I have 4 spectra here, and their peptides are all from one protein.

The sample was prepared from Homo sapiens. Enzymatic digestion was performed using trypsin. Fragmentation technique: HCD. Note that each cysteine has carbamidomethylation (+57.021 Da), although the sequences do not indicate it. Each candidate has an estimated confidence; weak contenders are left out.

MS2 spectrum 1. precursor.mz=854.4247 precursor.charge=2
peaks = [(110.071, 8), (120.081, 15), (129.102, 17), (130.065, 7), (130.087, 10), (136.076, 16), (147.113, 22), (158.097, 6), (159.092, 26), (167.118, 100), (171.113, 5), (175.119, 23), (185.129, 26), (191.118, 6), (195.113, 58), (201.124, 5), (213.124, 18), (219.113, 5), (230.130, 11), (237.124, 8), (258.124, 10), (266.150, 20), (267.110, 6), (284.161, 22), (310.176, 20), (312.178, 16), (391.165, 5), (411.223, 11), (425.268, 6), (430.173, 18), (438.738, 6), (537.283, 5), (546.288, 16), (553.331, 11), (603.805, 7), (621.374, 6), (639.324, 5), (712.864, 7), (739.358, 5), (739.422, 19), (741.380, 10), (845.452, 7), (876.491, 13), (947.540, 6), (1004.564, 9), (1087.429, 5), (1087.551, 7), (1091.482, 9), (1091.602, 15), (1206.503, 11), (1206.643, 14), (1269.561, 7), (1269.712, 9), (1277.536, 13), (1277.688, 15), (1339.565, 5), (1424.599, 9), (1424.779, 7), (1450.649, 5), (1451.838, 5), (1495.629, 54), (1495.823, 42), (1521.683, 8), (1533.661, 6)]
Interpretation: (ac)-GIAFADSGAHWQLHR (0.99)
Ions assigned: 110.071: Imm-H, 120.081: Imm-F, 159.092: Imm-W, 175.119: y1, 185.129: a2, 195.113: b2-18, 213.124: b2, 266.150: b3-18, 284.161: b3, 312.178: y2, 425.268: y3, 739.358: y13-18^2+

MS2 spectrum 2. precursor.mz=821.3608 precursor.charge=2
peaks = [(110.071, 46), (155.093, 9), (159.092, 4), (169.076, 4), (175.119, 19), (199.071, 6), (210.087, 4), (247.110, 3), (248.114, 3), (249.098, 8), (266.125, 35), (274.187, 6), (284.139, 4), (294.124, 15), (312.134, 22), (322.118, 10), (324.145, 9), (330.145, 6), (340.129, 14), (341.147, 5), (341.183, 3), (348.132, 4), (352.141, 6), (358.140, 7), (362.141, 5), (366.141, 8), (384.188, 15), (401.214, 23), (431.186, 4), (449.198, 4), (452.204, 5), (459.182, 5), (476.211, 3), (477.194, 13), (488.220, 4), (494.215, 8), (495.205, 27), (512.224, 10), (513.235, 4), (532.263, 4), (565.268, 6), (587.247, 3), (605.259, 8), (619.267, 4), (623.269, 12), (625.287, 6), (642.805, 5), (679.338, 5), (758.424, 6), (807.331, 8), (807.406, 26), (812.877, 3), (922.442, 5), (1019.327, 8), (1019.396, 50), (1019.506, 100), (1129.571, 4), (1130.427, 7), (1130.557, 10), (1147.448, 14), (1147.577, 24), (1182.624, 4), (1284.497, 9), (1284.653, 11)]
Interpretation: (ac)-EWHQPDQFMPER (0.99)
Ions assigned: 110.071: Imm-H, 159.092: Imm-W, 175.119: y1, 330.145: a2, 340.129: b2-18, 341.147: internal QPD, 358.140: b2, 384.188: y3-17, 401.214: y3, 477.194: b3-18, 488.220: internal PDQF, 495.205: b3, 532.263: y4, 565.268: y9-18^2+, 605.259: b4-18, 623.269: b4, 642.805: y10^2+, 679.338: y5, 807.406: y6

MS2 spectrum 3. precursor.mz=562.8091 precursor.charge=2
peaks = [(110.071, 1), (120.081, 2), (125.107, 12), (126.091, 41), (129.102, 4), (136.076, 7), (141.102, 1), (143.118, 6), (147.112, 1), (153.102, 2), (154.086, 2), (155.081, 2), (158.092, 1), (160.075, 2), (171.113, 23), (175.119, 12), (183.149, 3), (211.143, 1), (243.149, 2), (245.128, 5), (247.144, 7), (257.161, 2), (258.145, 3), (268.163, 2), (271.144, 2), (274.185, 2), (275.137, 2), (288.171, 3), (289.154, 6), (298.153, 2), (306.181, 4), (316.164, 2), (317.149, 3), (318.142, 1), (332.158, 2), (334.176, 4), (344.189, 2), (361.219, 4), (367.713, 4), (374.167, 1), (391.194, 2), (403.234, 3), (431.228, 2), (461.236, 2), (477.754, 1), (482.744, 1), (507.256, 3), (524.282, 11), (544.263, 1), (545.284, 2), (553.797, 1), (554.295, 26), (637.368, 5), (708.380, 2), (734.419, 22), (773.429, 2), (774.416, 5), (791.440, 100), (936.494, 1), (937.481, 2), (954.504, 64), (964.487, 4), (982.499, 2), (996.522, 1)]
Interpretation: (ac)-KYGPIYSVR (0.99)
Ions assigned: 136.076: Imm-Y, 143.118: a1, 155.081: internal GP, 158.092: y1-17, 171.113: b1, 175.119: y1, 183.149: internal PI-28, 211.143: internal PI, 257.161: y2-17, 268.163: internal GPI, 274.185: y2, 306.181: a2, 316.164: b2-18, 317.149: b2-17, 318.142: internal YGP, 334.176: b2, 344.189: y3-17, 361.219: y3, 367.713: y6^2+, 374.167: b3-17, 391.194: b3, 431.228: internal YGPI, 461.236: internal PIYS, 477.754: y8^2+, 507.256: y4-17, 524.282: y4, 554.295: parent-17^2+, 637.368: y5, 734.419: y6, 773.429: y7-18, 774.416: y7-17, 791.440: y7, 936.494: y8-18, 937.481: y8-17, 954.504: y8

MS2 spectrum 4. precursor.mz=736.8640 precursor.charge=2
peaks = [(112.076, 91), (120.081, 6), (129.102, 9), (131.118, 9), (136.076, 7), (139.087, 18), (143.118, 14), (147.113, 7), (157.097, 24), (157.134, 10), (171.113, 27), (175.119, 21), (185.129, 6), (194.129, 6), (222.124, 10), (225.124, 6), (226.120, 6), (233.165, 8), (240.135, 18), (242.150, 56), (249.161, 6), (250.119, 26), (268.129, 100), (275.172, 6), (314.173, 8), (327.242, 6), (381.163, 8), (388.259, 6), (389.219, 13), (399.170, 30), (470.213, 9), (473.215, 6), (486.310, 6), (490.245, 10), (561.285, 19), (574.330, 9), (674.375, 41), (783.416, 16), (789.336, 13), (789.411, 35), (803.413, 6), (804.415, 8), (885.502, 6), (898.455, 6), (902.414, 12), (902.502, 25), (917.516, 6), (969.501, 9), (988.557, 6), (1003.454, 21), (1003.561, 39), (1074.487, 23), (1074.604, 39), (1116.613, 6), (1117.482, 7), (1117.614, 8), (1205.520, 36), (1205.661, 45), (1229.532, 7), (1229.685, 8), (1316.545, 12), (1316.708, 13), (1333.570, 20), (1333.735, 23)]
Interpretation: (ac)-PQMATLDIASNNR (0.99)
Ions assigned: 112.076: a1, 175.119: y1, 240.135: a2, 250.119: b2-18, 268.129: b2, 381.163: b3-18, 399.170: b3, 470.213: b4, 473.215: y4-17, 490.245: y4, 561.285: y5, 674.375: y6

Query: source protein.
Steroid 17-alpha-hydroxylase/17,20 lyase (CYP17A1, P05093).

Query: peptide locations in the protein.
KYGPIYSVR (59-67), PQMATLDIASNNR (97-109), GIAFADSGAHWQLHR (111-125), EWHQPDQFMPER (405-416).

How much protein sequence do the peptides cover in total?
covered=49; length=508 residues; coverage=10%